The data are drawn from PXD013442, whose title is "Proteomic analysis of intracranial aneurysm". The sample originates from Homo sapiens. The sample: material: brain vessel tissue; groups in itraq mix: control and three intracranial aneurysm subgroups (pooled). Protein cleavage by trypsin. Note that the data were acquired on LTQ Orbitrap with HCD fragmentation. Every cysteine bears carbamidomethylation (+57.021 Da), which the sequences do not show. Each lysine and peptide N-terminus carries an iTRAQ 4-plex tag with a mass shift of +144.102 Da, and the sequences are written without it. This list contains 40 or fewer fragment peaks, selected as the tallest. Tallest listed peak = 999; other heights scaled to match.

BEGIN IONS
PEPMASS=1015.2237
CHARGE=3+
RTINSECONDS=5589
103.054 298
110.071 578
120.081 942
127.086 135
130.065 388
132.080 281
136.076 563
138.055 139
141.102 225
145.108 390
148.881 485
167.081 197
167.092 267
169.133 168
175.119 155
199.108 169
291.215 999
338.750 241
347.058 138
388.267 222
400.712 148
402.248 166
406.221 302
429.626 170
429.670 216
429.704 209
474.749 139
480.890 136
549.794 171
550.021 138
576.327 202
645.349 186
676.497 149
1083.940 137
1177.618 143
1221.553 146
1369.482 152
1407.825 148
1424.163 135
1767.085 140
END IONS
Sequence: NFVASHIANILNSEELDIQDLKK (prob. 90%)
Modified residues: only the fixed ones
Molecular formula: C127[13C]9H223N34[15N]3O41
Error: -7.3 ppm
Matched intensity: 42%
Bond coverage: 6 of 22
Source protein: Apolipoprotein B-100 (APOB, P04114)
Precursor neutral mass: 3042.649 Da
Order not fixed by the main ion series: N1-F2, V3-A4, S5-H6, I7-N9, I10-D20, L21-K22
Fragment matches:
ion	m/z
y1	291.22
y3	676.50
y3 2+	338.75
b2	406.22
b4	576.33
b6 2+	400.71
b9 2+	549.79
b5-H2O	645.35
Imm-H	110.07
Imm-F	120.08
intact tag	145.11